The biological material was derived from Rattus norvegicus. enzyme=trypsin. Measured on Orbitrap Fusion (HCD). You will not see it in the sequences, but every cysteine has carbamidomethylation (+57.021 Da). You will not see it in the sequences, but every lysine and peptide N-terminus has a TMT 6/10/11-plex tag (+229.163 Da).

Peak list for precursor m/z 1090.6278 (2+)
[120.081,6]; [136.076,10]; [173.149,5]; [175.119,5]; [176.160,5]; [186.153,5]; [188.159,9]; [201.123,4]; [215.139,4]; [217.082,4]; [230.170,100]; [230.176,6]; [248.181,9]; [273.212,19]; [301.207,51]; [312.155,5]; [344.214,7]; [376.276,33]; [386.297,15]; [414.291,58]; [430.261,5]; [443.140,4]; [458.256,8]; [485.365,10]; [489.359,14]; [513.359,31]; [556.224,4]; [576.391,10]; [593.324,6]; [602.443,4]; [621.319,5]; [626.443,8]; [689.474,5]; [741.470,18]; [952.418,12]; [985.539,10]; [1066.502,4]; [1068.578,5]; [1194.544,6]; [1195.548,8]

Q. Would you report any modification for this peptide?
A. None to report.

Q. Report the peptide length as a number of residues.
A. 15 amino acid residues.

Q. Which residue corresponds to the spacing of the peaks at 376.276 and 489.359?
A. Taking the difference yields 113.083, in agreement with leucine or isoleucine (L/I), residue mass 113.084.

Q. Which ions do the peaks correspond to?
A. 376.276: y1 +K, 489.359: y2 +L, 576.391: y3 +S, 689.474: y4 +L, 301.207: b1 +A, 414.291: b2 +L, 513.359: b3 +V, 626.443: b4 +I, 741.470: b5 +D, 985.539: b7 +ED, 1068.578: b8-H2O, 273.212: a1, 386.297: a2, 485.365: a3, 201.123: int(LS), 215.139: int(TL), 217.082: int(DT), 136.076: imm. Y, 230.170: whole tag

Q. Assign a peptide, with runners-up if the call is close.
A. ALVIDEDTLYELSLK (confidence 0.99)

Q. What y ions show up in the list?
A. y1, y2, y3 and y4.

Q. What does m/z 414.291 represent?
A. The identity of the m/z 414.291 peak is b2: the first 2 residues (AL), charge 1+.

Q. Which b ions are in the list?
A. b1, b2, b3, b4, b5 and b7.